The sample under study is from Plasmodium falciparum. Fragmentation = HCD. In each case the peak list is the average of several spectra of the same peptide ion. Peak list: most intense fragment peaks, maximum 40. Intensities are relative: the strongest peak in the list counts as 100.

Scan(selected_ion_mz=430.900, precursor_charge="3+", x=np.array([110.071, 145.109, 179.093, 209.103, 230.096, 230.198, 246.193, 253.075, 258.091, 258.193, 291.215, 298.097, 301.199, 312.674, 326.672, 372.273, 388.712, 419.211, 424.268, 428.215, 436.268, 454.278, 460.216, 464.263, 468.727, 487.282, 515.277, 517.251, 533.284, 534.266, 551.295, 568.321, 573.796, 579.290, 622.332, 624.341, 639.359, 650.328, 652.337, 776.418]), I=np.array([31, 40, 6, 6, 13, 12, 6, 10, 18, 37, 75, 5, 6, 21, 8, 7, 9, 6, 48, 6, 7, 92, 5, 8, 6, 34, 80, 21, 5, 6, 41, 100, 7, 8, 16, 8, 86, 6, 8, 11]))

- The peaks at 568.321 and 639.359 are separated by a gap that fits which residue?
  The gap comes to 71.038. The residue that fits is alanine (A), residue mass 71.037.

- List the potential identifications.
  {"[iTRAQ4plex]-LPC[Carbamidomethyl]HANYK[iTRAQ4plex]": 0.99}

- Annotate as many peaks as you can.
  y3+ 568.321; y2+ 454.278; y4+ 639.359; b3+ 515.277; y1+ 291.215; y3-NH3+ 551.295; cleaved tag 145.109; b1+ 258.193; a3+ 487.282; imm H 110.071; y7++ 517.251; PC[Carbamidomethyl] internal 258.091; y4-NH3+ 622.332; PC[Carbamidomethyl]-CO internal 230.096; a1+ 230.198; y5+ 776.418; y5++ 388.712; b4+ 652.337; b4++ 326.672; a4+ 624.341; y2-H2O+ 436.268; b6++ 419.211; y6++ 468.727; HA internal 209.103; C[Carbamidomethyl]H internal 298.097; y6-NH3++ 460.216

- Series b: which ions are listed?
  b1, b3, b4 and b6.

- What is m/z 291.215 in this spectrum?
  The peak at m/z 291.215 is assigned to y1+, which represents the last residue (K), charge 1+.